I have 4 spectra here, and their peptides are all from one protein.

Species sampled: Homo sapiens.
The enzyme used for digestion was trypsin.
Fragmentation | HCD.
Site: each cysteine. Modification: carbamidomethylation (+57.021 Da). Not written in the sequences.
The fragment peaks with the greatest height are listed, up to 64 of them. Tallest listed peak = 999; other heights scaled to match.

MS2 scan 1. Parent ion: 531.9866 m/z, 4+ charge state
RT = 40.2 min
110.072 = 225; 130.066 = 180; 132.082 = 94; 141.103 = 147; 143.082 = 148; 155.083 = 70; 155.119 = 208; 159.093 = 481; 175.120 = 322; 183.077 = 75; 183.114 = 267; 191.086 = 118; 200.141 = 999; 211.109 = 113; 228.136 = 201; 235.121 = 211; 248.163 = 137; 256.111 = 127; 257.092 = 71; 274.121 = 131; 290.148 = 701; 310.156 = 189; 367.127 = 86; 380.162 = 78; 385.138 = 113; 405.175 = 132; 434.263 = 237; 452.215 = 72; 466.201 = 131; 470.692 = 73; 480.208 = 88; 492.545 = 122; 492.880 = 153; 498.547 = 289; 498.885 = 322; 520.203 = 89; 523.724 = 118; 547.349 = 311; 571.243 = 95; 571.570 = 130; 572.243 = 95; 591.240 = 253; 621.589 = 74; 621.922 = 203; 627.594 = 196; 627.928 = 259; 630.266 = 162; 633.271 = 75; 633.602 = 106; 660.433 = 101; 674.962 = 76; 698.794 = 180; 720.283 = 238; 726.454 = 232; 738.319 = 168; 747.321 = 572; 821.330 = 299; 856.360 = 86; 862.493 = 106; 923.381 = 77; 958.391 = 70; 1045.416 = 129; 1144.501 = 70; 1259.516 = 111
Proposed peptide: NLWSMPHDVSHTEADDDR (prob. 99%)
Ion assignments:
110.072	H immonium
159.093	W immonium
175.120	y1
200.141	a2
211.109	b2-17
228.136	b2
235.121	PH internal
256.111	WS-18 internal
274.121	WS internal
290.148	y2
405.175	y3
466.201	y12^3+
470.692	y8-18^2+
498.547	y13^3+
498.885	y13^3+ M+1
520.203	y4
571.243	y15^3+
591.240	y5
630.266	y11^2+
633.271	y16^3+
633.602	y16^3+ M+1
698.794	y12^2+
720.283	y6
738.319	y13-18^2+
747.321	y13^2+
821.330	y7
856.360	y15^2+
958.391	y8
1045.416	y9
1144.501	y10
1259.516	y11

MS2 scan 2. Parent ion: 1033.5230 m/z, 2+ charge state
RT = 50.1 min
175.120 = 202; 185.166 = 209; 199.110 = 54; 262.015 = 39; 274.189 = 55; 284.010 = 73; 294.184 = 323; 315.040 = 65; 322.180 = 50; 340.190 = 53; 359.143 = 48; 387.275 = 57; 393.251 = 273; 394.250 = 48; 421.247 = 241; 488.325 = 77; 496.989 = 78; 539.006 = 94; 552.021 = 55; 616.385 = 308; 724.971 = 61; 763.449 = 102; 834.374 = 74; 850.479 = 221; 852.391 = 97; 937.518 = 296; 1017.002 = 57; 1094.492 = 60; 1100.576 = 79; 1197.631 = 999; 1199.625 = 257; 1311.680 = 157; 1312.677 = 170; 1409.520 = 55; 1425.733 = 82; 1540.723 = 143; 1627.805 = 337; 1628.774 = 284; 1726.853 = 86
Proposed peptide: EPLVSDNNPYSSFGATLVR (prob. 99%)
Ion assignments:
175.120	y1
199.110	a2
274.189	y2
322.180	b3-18
340.190	b3
387.275	y3
421.247	b4-18
488.325	y4
616.385	y6
763.449	y7
850.479	y8
852.391	b8-17
937.518	y9
1100.576	y10
1197.631	y11
1311.680	y12
1312.677	y12 M+1
1425.733	y13
1540.723	y14
1627.805	y15
1726.853	y16

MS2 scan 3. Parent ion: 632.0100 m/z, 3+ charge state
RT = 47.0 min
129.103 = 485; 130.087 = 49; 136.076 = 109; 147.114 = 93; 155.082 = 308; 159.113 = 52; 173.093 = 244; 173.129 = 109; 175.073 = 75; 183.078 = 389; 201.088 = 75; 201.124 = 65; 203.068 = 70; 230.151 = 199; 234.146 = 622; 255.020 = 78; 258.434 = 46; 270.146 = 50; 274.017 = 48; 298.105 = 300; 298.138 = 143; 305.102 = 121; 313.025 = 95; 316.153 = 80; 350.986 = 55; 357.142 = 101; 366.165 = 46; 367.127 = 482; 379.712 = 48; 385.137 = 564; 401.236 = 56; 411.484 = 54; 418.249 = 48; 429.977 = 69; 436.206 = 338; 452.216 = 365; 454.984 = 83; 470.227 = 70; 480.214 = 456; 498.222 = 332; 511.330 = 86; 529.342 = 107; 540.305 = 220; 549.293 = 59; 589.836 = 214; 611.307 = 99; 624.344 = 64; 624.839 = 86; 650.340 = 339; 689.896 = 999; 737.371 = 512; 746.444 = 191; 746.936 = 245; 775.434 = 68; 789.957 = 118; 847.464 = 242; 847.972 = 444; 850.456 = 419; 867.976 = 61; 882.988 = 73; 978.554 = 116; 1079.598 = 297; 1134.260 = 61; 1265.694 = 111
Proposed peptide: EADSLLSVTKLSTISDSK (prob. 99%)
Ion assignments:
129.103	y1-18
130.087	y1-17
147.114	y1
173.093	a2
173.129	SL-28 internal
175.073	DS-28 internal
183.078	b2-18
201.088	b2
201.124	SL internal
203.068	DS internal
230.151	TK internal
234.146	y2
298.105	b3-18
316.153	DSL internal
385.137	b4-18
436.206	y4
498.222	b5-18
540.305	y10^2+
549.293	y5
589.836	y11^2+
611.307	b6-18
624.344	y12-18^2+
624.839	y12-17^2+
650.340	y6
689.896	y13^2+
737.371	y7
746.444	y14^2+
789.957	y15^2+
847.464	y16^2+
847.972	y16^2+ M+1
850.456	y8
882.988	y17^2+
978.554	y9
1079.598	y10
1265.694	y12

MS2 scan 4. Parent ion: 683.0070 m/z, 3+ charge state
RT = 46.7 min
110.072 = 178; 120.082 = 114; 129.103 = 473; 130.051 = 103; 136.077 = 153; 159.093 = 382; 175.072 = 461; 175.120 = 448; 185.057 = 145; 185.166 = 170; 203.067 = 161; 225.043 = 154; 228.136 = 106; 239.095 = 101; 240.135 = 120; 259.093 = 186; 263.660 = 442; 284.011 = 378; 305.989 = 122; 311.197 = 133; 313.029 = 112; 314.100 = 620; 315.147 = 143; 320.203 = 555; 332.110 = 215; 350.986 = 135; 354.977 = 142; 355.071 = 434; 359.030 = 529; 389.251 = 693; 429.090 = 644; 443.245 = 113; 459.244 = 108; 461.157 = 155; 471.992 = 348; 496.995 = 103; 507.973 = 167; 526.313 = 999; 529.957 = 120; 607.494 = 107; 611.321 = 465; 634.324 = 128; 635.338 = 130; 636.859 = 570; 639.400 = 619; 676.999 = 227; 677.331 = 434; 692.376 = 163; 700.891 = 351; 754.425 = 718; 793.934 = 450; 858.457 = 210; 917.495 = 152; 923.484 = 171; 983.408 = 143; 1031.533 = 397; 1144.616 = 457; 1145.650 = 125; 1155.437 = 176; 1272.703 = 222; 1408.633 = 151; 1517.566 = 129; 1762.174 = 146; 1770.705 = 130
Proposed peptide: DSEEWQKLNYDIHTLR (prob. 99%)
Ion assignments:
110.072	H immonium
136.077	Y immonium
159.093	W immonium
175.072	a2
175.120	y1
185.057	b2-18
203.067	b2
228.136	LN internal
259.093	EE internal
263.660	y4^2+
311.197	y5-18^2+
314.100	b3-18
315.147	WQ internal
320.203	y5^2+
332.110	b3
389.251	y3
443.245	WQK internal
459.244	y7^2+
461.157	b4
526.313	y4
636.859	y10^2+
639.400	y5
676.999	prec-18^3+
677.331	prec-17^3+
692.376	y11-17^2+
700.891	y11^2+
754.425	y6
793.934	y12^2+
858.457	y13^2+
917.495	y7
1031.533	y8
1144.616	y9
1272.703	y10

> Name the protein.
Melanoregulin (MREG, Q8N565).

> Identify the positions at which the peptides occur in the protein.
EPLVSDNNPYSSFGATLVR (28-46), NLWSMPHDVSHTEADDDR (51-68), DSEEWQKLNYDIHTLR (83-98), EADSLLSVTKLSTISDSK (120-137).

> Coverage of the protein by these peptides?
Covered residues: 71/214 (33%).